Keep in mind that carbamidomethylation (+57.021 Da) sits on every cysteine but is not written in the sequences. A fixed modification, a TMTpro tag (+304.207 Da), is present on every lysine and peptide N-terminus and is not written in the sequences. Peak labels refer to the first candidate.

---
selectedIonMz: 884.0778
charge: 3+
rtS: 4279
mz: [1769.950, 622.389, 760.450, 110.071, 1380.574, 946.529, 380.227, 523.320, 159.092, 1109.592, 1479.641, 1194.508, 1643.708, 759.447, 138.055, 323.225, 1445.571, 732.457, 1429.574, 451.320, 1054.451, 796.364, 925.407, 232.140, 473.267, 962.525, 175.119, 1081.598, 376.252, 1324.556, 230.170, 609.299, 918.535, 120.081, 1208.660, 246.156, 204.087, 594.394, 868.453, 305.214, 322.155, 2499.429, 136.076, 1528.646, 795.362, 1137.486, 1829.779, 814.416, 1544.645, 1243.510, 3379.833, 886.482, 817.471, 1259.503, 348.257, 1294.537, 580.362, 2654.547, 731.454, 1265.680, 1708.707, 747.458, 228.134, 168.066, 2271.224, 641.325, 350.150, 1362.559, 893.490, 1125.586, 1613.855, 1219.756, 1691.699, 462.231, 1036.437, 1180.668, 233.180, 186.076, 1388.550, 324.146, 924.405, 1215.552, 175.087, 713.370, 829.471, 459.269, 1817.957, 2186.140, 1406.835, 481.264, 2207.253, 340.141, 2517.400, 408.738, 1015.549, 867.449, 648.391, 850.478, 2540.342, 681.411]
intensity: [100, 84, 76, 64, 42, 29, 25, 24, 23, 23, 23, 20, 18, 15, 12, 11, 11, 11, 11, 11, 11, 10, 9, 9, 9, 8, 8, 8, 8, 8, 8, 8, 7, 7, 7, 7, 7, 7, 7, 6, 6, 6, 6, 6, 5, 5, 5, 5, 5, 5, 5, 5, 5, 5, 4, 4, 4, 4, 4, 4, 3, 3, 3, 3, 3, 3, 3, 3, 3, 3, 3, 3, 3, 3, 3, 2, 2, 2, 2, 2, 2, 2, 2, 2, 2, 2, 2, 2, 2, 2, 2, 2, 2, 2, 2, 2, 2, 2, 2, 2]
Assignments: 175.119: y1, 246.156: y2, 462.231: y4, 609.299: y5, 795.362: y7, 924.405: y8, 376.252: b1, 523.320: b2, 622.389: b3, 759.447: b4, 380.227: b4²⁺, 473.267: b5²⁺, 348.257: a1, 594.394: a3, 731.454: a4, 110.071: immonium H, 120.081: immonium F, 136.076: immonium Y, 159.092: immonium W, 305.214: intact tag
Assignment: AFVHWYVGEGM(ox)EEGEFSEAR
ID confidence: 0.99
Modified residues: oxidation on M11 | Formula: C113[13C]7H169N27[15N]2O37S | Calculated mass: 2649.2130 Da | Intensity explained: 33% | Backbone bonds with an ion: 11 of 19 | Neutral mass: 2649.212 Da | Residues whose order the peaks leave open: Y6-E12, G14-E15, S17-E18

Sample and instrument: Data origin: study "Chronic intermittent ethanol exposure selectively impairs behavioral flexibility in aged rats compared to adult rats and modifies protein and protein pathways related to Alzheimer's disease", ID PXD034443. Source species: Rattus norvegicus. Recorded for this sample: material: hippocampus; time: young adult (8 weeks old at start); tmt mix: ethanol gavage and water gavage rats; fraction: 23. Protein digestion was performed with trypsin. Instrument for these spectra: Q Exactive HF.